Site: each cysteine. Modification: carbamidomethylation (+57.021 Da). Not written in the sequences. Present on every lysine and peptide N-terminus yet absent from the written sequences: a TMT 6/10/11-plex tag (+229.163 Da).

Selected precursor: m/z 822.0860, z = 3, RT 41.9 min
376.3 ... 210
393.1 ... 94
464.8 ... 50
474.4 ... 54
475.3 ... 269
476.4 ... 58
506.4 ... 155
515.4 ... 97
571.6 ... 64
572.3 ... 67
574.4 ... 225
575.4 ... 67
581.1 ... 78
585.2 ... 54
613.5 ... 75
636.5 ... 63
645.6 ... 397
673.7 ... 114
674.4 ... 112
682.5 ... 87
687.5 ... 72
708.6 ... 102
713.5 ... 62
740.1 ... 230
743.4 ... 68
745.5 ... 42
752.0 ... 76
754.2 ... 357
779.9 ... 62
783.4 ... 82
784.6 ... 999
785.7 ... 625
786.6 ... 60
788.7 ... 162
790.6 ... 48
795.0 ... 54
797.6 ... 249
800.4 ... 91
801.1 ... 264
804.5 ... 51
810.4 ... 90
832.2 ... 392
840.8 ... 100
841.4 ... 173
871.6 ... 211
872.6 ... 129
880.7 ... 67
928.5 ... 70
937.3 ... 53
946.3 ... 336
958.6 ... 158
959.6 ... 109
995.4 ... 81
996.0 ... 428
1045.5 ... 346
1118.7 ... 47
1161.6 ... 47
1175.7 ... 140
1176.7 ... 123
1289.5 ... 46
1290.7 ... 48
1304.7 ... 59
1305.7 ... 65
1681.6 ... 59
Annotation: 376.3 y_1 +K, 475.3 y_2 +V, 574.4 y_3 +V, 687.5 y_4 +I, 784.6 y_5 +P, 393.1 y_5(2+), 871.6 y_6 +S, 958.6 y_7 +S, 1118.7 y_8 +C, 1175.7 y_9 +G, 1304.7 y_10 +E, 585.2 b_3 +AM(ox)H, 713.5 b_4 +Q, 800.4 b_5 +S, 928.5 b_6 +Q, 464.8 b_6(2+), 515.4 b_7(2+) +T, 1289.5 b_9 +ME, 645.6 b_9(2+), 673.7 b_10(2+) +G, 754.2 b_11(2+) +C, 797.6 b_12(2+) +S, 840.8 b_13(2+) +S, 946.3 b_15(2+) +PI, 995.4 b_16(2+) +V, 1045.5 b_17(2+) +V, 783.4 b_5-NH3, 506.4 b_7-H2O(2+), 476.4 y_2 isotope, 575.4 y_3 isotope, 785.7 y_5 isotope, 872.6 y_6 isotope, 959.6 y_7 isotope, 1176.7 y_9 isotope
What it could be:
1) AM(ox)HQSQTMEGCSSPIVVK	99%
PTMs: oxidation on M2 | Elemental formula: C97[13C]8H176N26[15N]2O33S3 | Calculated mass: 2463.2326 Da | Share of listed intensity explained: 66% | Precursor neutral mass: 2463.236 Da | Order not fixed by the main ion series: A1-H3

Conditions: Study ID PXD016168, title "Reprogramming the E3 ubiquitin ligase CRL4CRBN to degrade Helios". Sample organism: Homo sapiens. Sample details: run type: fraction series; strain: Jurkat; material: cells; health: T-cell acute lymphoblastic leukemia cell line; time: 4 hours; tmt channels: vehicle (DMSO) x3, ALV1 1 µM, ALV2 1 µM; fraction: 3. The proteins had been digested by trypsin. Fragment spectra were generated by CID and measured on Orbitrap Fusion Lumos. Low-resolution MS/MS; allow 0.5 m/z on fragment masses.